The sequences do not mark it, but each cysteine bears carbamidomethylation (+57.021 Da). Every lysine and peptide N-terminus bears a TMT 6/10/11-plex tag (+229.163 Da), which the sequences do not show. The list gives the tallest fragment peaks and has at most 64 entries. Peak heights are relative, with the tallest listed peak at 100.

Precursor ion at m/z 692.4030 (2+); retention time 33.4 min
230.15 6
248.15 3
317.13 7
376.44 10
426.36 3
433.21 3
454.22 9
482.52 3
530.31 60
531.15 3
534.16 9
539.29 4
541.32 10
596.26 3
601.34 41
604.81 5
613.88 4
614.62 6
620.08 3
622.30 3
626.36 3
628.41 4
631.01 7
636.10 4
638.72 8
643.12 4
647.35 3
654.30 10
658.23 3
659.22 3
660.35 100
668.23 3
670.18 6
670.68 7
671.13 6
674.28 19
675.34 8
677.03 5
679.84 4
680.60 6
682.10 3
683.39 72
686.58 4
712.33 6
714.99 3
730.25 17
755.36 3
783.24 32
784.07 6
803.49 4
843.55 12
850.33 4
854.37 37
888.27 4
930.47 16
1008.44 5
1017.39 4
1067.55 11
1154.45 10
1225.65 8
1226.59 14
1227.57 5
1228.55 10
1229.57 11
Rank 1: SHSLEAPGK
Estimated probability: 0.99
Next best: none close
Modifications: only the fixed ones
Precursor error: -0.7 ppm
Intensity explained: 53%
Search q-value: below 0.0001
Protein match: Disks large-associated protein 3 (Dlgap3, Q6PFD5)
Protein positions: 183-191
Taxon: Mus musculus
Measured neutral mass: 1382.791 Da
Residues whose order the peaks leave open: none
Ion assignments:
  433.21 y2+ +GK
  530.31 y3+ +P
  601.34 y4+ +A
  730.25 y5+ +E
  843.55 y6+ +L
  930.47 y7+ +S
  1067.55 y8+ +H
  534.16 y8++
  317.13 b1+ +S
  454.22 b2+ +H
  541.32 b3+ +S
  654.30 b4+ +L
  783.24 b5+ +E
  854.37 b6+ +A
  1008.44 b8+ +PG
  712.33 y5-H2O+
  426.36 a2+
  626.36 a4+
  755.36 a5+
  683.39 precursor-H2O++
  531.15 y3+ isotope
  784.07 b5+ isotope

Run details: This one is from Mus musculus. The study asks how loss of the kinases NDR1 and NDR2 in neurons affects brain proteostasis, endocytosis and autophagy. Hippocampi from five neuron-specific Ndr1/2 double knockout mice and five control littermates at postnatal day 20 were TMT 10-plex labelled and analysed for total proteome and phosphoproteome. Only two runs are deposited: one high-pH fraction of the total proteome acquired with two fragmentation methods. Hippocampus lysis, trypsin digestion, TMT 10-plex labelling, pooling, C18 cleanup, sequential TiO2/Fe-NTA phosphoenrichment (flow-through for total proteome), high-pH reversed-phase fractionation; DDA on Orbitrap Eclipse with HCD MS2 or SPS MS3. Sample details: strain: C57BL/6J background; material: hippocampus; time: postnatal day 20; extract: total proteome (phospho-enrichment flow-through), high-pH reversed-phase fraction; tmt mix: 5 control and 5 Ndr1/2 double knockout hippocampi; fraction: high-pH fraction 4. Protein cleavage by trypsin. The measurements used Orbitrap Eclipse as the mass spectrometer and CID for fragmentation. Fragment masses are of low resolution, good to about 0.5 m/z.